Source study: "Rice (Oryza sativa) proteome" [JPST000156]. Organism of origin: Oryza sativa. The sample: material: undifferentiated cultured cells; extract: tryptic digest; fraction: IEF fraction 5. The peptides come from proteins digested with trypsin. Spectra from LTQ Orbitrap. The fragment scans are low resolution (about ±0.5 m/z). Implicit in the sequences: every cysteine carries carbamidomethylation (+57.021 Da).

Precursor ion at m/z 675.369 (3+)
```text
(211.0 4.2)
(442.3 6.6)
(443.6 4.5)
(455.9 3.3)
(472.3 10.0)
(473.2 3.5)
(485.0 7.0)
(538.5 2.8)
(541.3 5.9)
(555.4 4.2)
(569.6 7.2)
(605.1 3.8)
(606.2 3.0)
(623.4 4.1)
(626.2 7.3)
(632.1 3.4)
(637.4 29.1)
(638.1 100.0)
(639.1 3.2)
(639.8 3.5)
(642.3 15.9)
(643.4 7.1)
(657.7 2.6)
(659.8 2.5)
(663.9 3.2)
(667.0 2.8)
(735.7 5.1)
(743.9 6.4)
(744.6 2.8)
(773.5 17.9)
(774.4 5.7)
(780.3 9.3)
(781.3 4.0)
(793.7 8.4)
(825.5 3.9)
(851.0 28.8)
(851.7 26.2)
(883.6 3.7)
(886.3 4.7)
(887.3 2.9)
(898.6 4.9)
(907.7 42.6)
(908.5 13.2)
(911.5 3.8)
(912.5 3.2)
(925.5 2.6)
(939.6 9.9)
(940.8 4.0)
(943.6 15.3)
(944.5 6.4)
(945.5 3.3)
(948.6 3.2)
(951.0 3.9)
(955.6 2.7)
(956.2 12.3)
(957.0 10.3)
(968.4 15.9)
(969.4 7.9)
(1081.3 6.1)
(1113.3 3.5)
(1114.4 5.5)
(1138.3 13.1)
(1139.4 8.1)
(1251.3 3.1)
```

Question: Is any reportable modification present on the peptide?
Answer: The answer is no.

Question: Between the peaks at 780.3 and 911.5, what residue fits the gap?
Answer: Gap 131.2: methionine (M), residue mass 131.0.

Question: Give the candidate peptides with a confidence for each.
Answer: IPIDVNQMGIGLMSLSAHK (secure)

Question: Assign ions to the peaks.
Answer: y4 (442.3), y5 (555.4), y6 (642.3), y7 (773.5), y8 (886.3), y9 (943.6), y9^2+ (472.3), y14^2+ (743.9), y15^2+ (793.7), y16^2+ (851.0), y17^2+ (907.7), y18^2+ (956.2), y18^3+ (638.1), b2 (211.0), b7 (780.3), b8 (911.5), b9 (968.4), b10^2+ (541.3), b11 (1138.3), b12^2+ (626.2), b18^2+ (939.6), y6 M+1 (643.4), y7 M+1 (774.4), b7 M+1 (781.3), y8 M+1 (887.3), y9 M+1 (944.5), b9 M+1 (969.4), b11 M+1 (1139.4)